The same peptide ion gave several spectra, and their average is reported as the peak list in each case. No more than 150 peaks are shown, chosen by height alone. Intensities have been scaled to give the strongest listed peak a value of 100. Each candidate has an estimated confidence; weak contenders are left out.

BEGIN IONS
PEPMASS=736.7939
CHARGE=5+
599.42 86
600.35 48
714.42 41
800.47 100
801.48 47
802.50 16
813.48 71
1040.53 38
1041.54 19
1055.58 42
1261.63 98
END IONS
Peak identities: y(7) = 800.47; y(7) M+1 = 801.48; y(25)++ = 1261.63
Interpretation: AAVAFLGTAIDAGHTNVLALQSSAAGSATNVGVQILDR
Posterior probability: 60%
Alternatives: something unlisted (confidence 40%)

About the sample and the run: The analysed material came from Escherichia coli. Fragmentation used: HCD. Fragment m/z values are accurate only to about 0.5.